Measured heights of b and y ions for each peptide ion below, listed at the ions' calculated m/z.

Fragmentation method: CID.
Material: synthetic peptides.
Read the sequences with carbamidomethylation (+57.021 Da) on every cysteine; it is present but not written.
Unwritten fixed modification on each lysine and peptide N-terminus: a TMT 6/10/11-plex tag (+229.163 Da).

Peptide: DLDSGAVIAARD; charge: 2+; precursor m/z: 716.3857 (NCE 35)
345.1971 | 21 "b1" / 358.2085 | 3 "y7^2+" / 361.1830 | 1 "y3" / 430.2352 | 9 "y9^2+" / 432.2201 | 10 "y4" / 458.2812 | 14 "b2" / 487.7487 | 2 "y10^2+" / 544.2908 | 6 "y11^2+" / 545.3042 | 9 "y5" / 573.3082 | 93 "b3" /
644.3726 | 10 "y6" / 649.8669 | 85 "b11^2+" / 660.3402 | 20 "b4" / 715.4097 | 2 "y7" / 772.4312 | 8 "y8" / 788.3987 | 21 "b6" / 859.4632 | 100 "y9" / 887.4672 | 37 "b7" / 974.4902 | 24 "y10" / 1000.5513 | 19 "b8" /
1071.5884 | 10 "b9" / 1087.5742 | 16 "y11" / 1142.6255 | 3 "b10"

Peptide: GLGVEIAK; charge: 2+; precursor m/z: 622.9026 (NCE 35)
287.1917 | 31 "b1" / 376.2757 | 56 "y1" / 400.2757 | 42 "b2" / 447.3128 | 72 "y2" / 457.2972 | 39 "b3" / 556.3656 | 60 "b4" / 560.3969 | 79 "y3" / 685.4082 | 100 "b5" / 689.4395 | 63 "y4" / 788.5079 | 21 "y5" /
798.4922 | 51 "b6" / 845.5294 | 76 "y6" / 869.5294 | 45 "b7" / 958.6135 | 18 "y7"

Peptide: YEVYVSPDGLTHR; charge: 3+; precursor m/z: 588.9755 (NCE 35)
175.1190 | 4 "y1" / 207.1164 | 1 "y3^2+" / 292.1692 | 11 "y5^2+" / 312.1779 | 4 "y2" / 349.6826 | 8 "y6^2+" / 393.2336 | 11 "b1" / 398.2090 | 100 "y7^2+" / 413.2256 | 16 "y3" / 441.7250 | 52 "y8^2+" / 491.2592 | 14 "y9^2+" /
522.2761 | 5 "b2" / 526.3096 | 5 "y4" / 572.7909 | 13 "y10^2+" / 621.3445 | 42 "b3" / 622.3251 | 17 "y11^2+" / 686.8464 | 1 "y12^2+" / 698.3580 | 22 "y6" / 784.4079 | 95 "b4" / 795.4108 | 100 "y7" / 882.4428 | 54 "y8" /
883.4763 | 76 "b5" / 970.5083 | 41 "b6" / 981.5112 | 6 "y9" / 1182.5880 | 4 "b8" / 1239.6095 | 1 "b9"

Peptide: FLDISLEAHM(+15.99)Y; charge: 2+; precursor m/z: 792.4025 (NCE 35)
329.1166 | 14 "y2" / 377.2386 | 5 "b1" / 466.1755 | 14 "y3" / 490.3227 | 5 "b2" / 537.2126 | 19 "y4" / 604.2868 | 2 "y10^2+" / 605.3496 | 37 "b3" / 628.3478 | 84 "b9^2+" / 666.2552 | 7 "y5" / 701.8655 | 100 "b10^2+" /
718.4337 | 12 "b4" / 779.3392 | 2 "y6" / 805.4657 | 9 "b5" / 866.3713 | 7 "y7" / 918.5498 | 12 "b6" / 979.4553 | 19 "y8" / 1047.5924 | 51 "b7" / 1094.4823 | 2 "y9" / 1118.6295 | 67 "b8" / 1207.5664 | 2 "y10" /
1255.6884 | 12 "b9"

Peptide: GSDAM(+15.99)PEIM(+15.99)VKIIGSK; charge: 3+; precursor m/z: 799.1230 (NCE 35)
489.2506 | 100 "b3" / 520.3292 | 50 "y3" / 746.4974 | 50 "y5" / 954.0591 | 100 "y13^2+"

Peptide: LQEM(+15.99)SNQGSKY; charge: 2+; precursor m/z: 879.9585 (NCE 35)
343.2543 | 22 "b1" / 471.3128 | 17 "b2" / 539.3391 | 13 "y2" / 600.3555 | 41 "b3" / 626.3711 | 18 "y3" / 683.3926 | 41 "y4" / 747.3909 | 3 "b4" / 789.4215 | 100 "b10^2+" / 811.4511 | 4 "y5" / 834.4229 | 4 "b5" /
925.4941 | 4 "y6" / 948.4658 | 4 "b6" / 1012.5261 | 8 "y7" / 1076.5244 | 27 "b7" / 1133.5459 | 5 "b8" / 1159.5615 | 23 "y8" / 1220.5779 | 9 "b9" / 1288.6041 | 12 "y9" / 1416.6627 | 17 "y10"

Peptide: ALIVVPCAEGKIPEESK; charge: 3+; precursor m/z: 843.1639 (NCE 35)
301.2073 | 12 "b1" / 376.2757 | 4 "y1" / 414.2914 | 31 "b2" / 463.3078 | 14 "y2" / 527.3754 | 43 "b3" / 592.3503 | 11 "y3" / 626.4438 | 60 "b4" / 644.8975 | 2 "y7^2+" / 673.4082 | 45 "y8^2+" / 721.3929 | 3 "y4" /
725.5123 | 67 "b5" / 737.9295 | 3 "y9^2+" / 773.4481 | 7 "y10^2+" / 798.9810 | 56 "b11^2+" / 818.4457 | 72 "y5" / 822.5651 | 1 "b6" / 853.4634 | 2 "y11^2+" / 855.5231 | 39 "b12^2+" / 901.9897 | 100 "y12^2+" / 931.5298 | 16 "y6" /
951.5240 | 28 "y13^2+" / 968.5707 | 5 "b14^2+" / 982.5957 | 2 "b7" / 1001.0582 | 24 "y14^2+" / 1033.0920 | 6 "b15^2+" / 1053.6328 | 2 "b8" / 1057.6002 | 15 "y15^2+" / 1076.6080 | 3 "b16^2+" / 1114.1422 | 20 "y16^2+" / 1182.6754 | 7 "b9" /
1345.8091 | 4 "y8" / 1474.8517 | 1 "y9" / 1710.0388 | 1 "b12" / 1802.9723 | 6 "y12"

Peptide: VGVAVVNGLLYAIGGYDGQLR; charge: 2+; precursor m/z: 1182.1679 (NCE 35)
386.2601 | 18 "b2" / 416.2616 | 6 "y3" / 473.2831 | 90 "y4" / 485.3285 | 63 "b3" / 525.2723 | 1 "y10^2+" / 556.3656 | 59 "b4" / 588.3100 | 10 "y5" / 606.8040 | 5 "y11^2+" / 655.4340 | 67 "b5" / 663.3461 | 2 "y12^2+" /
719.8881 | 3 "y13^2+" / 754.5024 | 53 "b6" / 805.4203 | 4 "y15^2+" / 808.3948 | 25 "y7" / 854.9545 | 2 "y16^2+" / 865.4163 | 97 "y8" / 868.5453 | 42 "b7" / 904.4887 | 2 "y17^2+" / 925.5668 | 27 "b8" / 978.5003 | 42 "y9" /
1018.0522 | 2 "y20^2+" / 1038.6509 | 74 "b9" / 1049.5375 | 77 "y10" / 1151.7350 | 100 "b10" / 1212.6007 | 56 "y11" / 1314.7983 | 72 "b11" / 1325.6848 | 33 "y12" / 1385.8354 | 52 "b12" / 1438.7689 | 6 "y13" / 1495.7904 | 69 "y14" /
1498.9194 | 60 "b13" / 1555.9409 | 13 "b14" / 1609.8333 | 78 "y15" / 1612.9624 | 11 "b15" / 1708.9017 | 57 "y16" / 1776.0258 | 2 "b16" / 1807.9701 | 23 "y17" / 1879.0072 | 25 "y18" / 1891.0526 | 46 "b17" / 1948.0741 | 3 "b18"